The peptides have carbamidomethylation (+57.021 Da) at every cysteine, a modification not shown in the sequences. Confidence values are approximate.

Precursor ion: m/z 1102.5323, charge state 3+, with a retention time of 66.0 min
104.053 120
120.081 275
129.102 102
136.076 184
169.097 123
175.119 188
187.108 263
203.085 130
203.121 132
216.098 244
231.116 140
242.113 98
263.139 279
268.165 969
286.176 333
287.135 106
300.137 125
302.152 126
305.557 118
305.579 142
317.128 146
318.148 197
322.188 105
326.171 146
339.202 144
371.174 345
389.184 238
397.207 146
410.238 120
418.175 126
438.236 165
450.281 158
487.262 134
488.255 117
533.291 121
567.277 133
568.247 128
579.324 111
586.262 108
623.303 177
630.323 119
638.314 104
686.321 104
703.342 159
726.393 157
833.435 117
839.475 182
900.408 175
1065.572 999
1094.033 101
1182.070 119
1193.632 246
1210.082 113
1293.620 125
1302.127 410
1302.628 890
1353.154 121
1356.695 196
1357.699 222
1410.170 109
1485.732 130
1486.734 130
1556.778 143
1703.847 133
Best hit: VSVMANTPSGPVEAFDFAEYQPELFEKFR
Confidence: confident
Modifications: none; Elemental formula: C152H221N35O46S; Monoisotopic mass: 3304.5751 Da; Precursor error: +0.0 ppm; Bonds covered: 17 of 28; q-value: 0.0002; From protein: Collagen alpha-3(VI) chain (Col6a3, E9PWQ3); Position in protein: 1884-1912; Neutral mass: 3304.575 Da; Order taken from the database: V1-S2, M4-A5, N6-T7, P8-S9, G10-D16, P22-E23
Interpreted peaks:
1065.572,y8
268.165,b3-H2O
1302.628,y22++ isotope
1302.127,y22++
286.176,b3
120.081,F immonium
187.108,b2
1193.632,y9
216.098,internal NT
389.184,internal YQP
1357.699,y10 isotope
318.148,internal SVM
1356.695,y10
175.119,y1
136.076,Y immonium
839.475,y6
438.236,internal PSGPV
703.342,b7
450.281,y3
726.393,y5
317.128,internal MAN
397.207,internal PVEA
326.171,internal PVE
1556.778,y12
231.116,internal VM
567.277,internal PSGPVE
1703.847,y13
203.121,internal VM-CO
1486.734,y11 isotope
1485.732,y11
203.085,internal MA
302.152,internal VMA
418.175,internal MANT
300.137,internal SVM-H2O
1293.620,y22-NH3++
169.097,b2-H2O
533.291,y8++
104.053,M immonium
488.255,b5
1210.082,y20++
579.324,y4
287.135,internal ANT
322.188,y2
686.321,b7-NH3
242.113,internal PSG

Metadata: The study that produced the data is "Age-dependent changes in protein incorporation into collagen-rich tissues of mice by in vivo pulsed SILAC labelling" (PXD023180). Taxon: Mus musculus. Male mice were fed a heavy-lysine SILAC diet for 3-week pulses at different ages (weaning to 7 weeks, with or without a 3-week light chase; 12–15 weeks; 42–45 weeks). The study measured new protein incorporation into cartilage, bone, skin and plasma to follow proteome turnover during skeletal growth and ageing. Sample details: treatment: pulsed SILAC heavy lysine diet. Enzymatic digestion was performed using trypsin. MS/MS fragmentation: HCD.